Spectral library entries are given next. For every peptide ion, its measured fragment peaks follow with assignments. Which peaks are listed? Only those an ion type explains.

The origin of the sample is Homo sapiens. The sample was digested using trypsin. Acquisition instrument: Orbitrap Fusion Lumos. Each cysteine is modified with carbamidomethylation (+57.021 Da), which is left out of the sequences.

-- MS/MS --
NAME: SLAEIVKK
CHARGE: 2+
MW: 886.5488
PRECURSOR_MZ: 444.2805
       MZ INTENSITY       ion
=============================
  101.106       1.5 immonium K
  102.055       3.6 immonium E
  129.102      24.1    y1-H2O
  130.086       6.0    y1-NH3
  147.112      16.1        y1
  173.128     100.0        a2
  201.087       5.8 internal-AE
  201.123      28.3        b2
  228.170       7.7 internal-VK
  244.165       4.7        a3
  272.161       4.0        b3
  275.207      12.5        y2
  314.171      15.1 internal-LAE
  344.222       2.9      y6++
  374.275       5.8        y3
  400.768       6.0      y7++
  401.202       2.5        b4
  413.239       7.5 internal-AEIV
  487.360       9.0        y4
  616.398      13.7        y5
  669.423       2.7    y6-H2O
  687.437      66.4        y6
Estimated probability: 99%

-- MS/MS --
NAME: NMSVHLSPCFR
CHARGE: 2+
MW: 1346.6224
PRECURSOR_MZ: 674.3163
       MZ INTENSITY       ion
=============================
  120.080       6.1 immonium F
  175.118      11.8        y1
  218.095      22.1        a2
  223.154       7.3 internal-HL-CO
  237.134       5.3 internal-VH
  246.090      33.0        b2
  251.149      12.6 internal-HL
  315.112      39.9    b3-H2O
  324.166       6.8 internal-SVH
  333.122      13.4        b3
  414.180      15.0    b4-H2O
  437.247       3.2 internal-SVHL
  458.726      46.6      y7++
  508.264       5.9      y8++
  541.255       8.9        a5
  542.773       3.5  y9-H2O++
  551.776      18.3      y9++
  562.241       6.0    y4-NH3
  569.250      20.6        b5
  579.270      39.3        y4
  617.298       6.7     y10++
  648.285       3.0    y5-H2O
  654.336       4.3        a6
  664.324       3.8    b6-H2O
  665.316      10.6 parent-H2O++
  665.809      13.5 parent-NH3++
  666.302      92.6        y5
  682.332      12.3        b6
  761.374       4.3    y6-H2O
  769.365       7.9        b7
  779.385      90.3        y6
  899.414       4.1    y7-NH3
  916.444     100.0        y7
 1015.512      19.0        y8
 1102.542      34.3        y9
Estimated probability: 99%

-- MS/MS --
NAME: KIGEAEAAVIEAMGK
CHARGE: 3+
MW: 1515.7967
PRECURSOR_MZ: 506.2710
       MZ INTENSITY       ion
=============================
  129.102      28.2    y1-H2O
  141.102      52.8  b3-H2O++
  147.112      16.8        y1
  204.134      36.1        y2
  314.171      16.5 internal-IEA
  335.176      25.7        y3
  406.212      41.6        y4
  499.287       9.9        b5
  517.245      16.0    y5-H2O
  535.257      72.4        y5
  628.327      35.7        b6
  648.339     100.0        y6
  671.372       9.4        a7
  699.368      64.7        b7
  742.408      11.9        a8
  747.407      35.8        y7
  770.403      81.3        b8
  818.441      15.3        y8
  869.472      42.7        b9
Estimated probability: 99%